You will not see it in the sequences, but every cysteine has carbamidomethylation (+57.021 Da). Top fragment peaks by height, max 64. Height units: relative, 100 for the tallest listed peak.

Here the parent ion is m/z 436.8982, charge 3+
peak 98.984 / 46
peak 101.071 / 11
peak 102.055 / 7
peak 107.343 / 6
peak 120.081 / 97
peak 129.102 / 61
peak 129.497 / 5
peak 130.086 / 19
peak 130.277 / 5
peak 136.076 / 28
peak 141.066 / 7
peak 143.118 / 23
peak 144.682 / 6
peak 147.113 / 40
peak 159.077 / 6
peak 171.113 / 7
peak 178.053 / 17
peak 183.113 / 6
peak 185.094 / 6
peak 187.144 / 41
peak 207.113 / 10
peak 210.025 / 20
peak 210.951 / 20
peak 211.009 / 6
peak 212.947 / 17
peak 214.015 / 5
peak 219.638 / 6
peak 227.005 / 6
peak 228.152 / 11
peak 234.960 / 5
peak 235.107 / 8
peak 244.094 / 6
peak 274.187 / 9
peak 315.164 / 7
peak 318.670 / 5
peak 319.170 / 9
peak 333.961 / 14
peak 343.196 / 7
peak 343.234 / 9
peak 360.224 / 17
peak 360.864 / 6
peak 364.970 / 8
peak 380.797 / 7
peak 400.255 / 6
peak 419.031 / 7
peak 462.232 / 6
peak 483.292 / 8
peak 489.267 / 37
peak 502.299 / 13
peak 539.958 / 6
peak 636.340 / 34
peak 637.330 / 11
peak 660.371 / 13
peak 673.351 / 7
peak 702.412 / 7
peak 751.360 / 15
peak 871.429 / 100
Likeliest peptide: KTLGTGDFENVK (high, 99%)
Mods: none
Chemical formula: C57H93N15O20
Share of listed intensity explained: 40%
Protein: T9SS sorting signal type C domain-containing protein (SAMN05444388_1341, A0A1M5WDX0)
Location: 375-386
Neutral mass: 1307.673 Da
Peptide ends: one end was not made by the enzyme
Residues whose order the peaks leave open: K1-L3, T5-G6, N10-V11
Fragment matches:
peak 98.984 / 46 = ?
peak 101.071 / 11 = ?
peak 102.055 / 7 = imm. E
peak 107.343 / 6 = ?
peak 120.081 / 97 = imm. F
peak 129.102 / 61 = y1-H2O
peak 129.497 / 5 = ?
peak 130.086 / 19 = y1-NH3
peak 130.277 / 5 = ?
peak 136.076 / 28 = ?
peak 141.066 / 7 = ?
peak 143.118 / 23 = ?
peak 144.682 / 6 = ?
peak 147.113 / 40 = y1
peak 159.077 / 6 = ?
peak 171.113 / 7 = ?
peak 178.053 / 17 = ?
peak 183.113 / 6 = ?
peak 185.094 / 6 = ?
peak 187.144 / 41 = ?
peak 207.113 / 10 = ?
peak 210.025 / 20 = ?
peak 210.951 / 20 = ?
peak 211.009 / 6 = ?
peak 212.947 / 17 = ?
peak 214.015 / 5 = ?
peak 219.638 / 6 = ?
peak 227.005 / 6 = ?
peak 228.152 / 11 = ?
peak 234.960 / 5 = ?
peak 235.107 / 8 = ?
peak 244.094 / 6 = ?
peak 274.187 / 9 = ?
peak 315.164 / 7 = ?
peak 318.670 / 5 = y5^2
peak 319.170 / 9 = ?
peak 333.961 / 14 = ?
peak 343.196 / 7 = y3-NH3
peak 343.234 / 9 = b3
peak 360.224 / 17 = y3
peak 360.864 / 6 = ?
peak 364.970 / 8 = ?
peak 380.797 / 7 = ?
peak 400.255 / 6 = b4
peak 419.031 / 7 = ?
peak 462.232 / 6 = ?
peak 483.292 / 8 = b5-H2O
peak 489.267 / 37 = y4
peak 502.299 / 13 = ?
peak 539.958 / 6 = ?
peak 636.340 / 34 = y5
peak 637.330 / 11 = ?
peak 660.371 / 13 = ?
peak 673.351 / 7 = b7
peak 702.412 / 7 = ?
peak 751.360 / 15 = y6
peak 871.429 / 100 = ?

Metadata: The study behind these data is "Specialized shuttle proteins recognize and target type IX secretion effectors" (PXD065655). The material is from Flavobacterium johnsoniae. The sample was digested using trypsin. Measured on Q Exactive Plus. The peak lists were processed by MaxQuant, which moves fragments of known charge to their 1+ m/z.